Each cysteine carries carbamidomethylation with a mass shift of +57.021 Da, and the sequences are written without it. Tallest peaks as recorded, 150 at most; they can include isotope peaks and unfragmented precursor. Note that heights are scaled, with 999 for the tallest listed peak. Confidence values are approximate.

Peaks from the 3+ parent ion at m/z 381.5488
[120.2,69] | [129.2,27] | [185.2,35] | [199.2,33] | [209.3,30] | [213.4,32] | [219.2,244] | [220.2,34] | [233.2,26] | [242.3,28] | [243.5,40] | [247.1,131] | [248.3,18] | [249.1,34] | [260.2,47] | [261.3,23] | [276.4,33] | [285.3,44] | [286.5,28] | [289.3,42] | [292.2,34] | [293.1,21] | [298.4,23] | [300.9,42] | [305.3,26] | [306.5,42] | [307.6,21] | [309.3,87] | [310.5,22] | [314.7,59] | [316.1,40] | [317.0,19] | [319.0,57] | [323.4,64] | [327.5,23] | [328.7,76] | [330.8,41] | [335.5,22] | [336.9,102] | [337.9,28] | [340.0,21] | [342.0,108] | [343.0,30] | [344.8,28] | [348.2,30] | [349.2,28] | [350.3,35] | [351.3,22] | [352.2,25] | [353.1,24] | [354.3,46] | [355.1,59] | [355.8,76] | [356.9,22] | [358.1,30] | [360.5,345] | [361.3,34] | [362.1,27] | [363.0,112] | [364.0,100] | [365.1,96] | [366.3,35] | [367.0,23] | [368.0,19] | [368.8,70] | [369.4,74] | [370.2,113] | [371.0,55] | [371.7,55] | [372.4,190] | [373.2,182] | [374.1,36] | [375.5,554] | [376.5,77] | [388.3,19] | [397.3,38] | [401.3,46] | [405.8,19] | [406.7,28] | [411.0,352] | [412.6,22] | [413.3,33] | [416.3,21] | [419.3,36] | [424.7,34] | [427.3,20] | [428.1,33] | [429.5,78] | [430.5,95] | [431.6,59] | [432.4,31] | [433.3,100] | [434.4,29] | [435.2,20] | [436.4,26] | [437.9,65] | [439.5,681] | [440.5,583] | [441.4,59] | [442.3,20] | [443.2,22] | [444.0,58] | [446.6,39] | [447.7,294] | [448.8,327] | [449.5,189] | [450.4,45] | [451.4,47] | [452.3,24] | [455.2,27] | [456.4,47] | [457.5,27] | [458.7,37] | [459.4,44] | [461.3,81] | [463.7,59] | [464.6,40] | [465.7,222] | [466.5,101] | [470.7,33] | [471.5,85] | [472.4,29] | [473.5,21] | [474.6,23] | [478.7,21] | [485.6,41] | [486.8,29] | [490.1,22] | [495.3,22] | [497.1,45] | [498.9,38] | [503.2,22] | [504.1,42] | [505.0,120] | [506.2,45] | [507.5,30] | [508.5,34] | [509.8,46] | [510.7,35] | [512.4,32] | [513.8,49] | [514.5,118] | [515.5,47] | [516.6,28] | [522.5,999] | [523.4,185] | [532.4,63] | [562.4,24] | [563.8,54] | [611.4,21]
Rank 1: VFQHVVQASK, probability 0.85
Modifications: none
Chemical formula: C52H83N15O14
Error: +0.2 ppm
Intensity explained: 25%
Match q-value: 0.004
Protein: Plasminogen activator inhibitor 1 (Serpine1, P20961)
Position in protein: 42-51
Organism: Rattus norvegicus
Interpreted peaks: 433.3: y4, 448.8: y8++, 522.5: y9++, 247.1: b2, 375.5: b3, 512.4: b4, 611.4: b5, 411.0: b7-H2O++, 219.2: a2, 376.5: b3 isotope, 434.4: y4 isotope

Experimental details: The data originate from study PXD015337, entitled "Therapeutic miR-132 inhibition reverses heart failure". Source organism: Rattus norvegicus. The enzyme used for digestion was trypsin. What were the spectra measured on? Orbitrap Fusion Lumos. Fragments were measured at unit resolution, so match them within 0.5 m/z.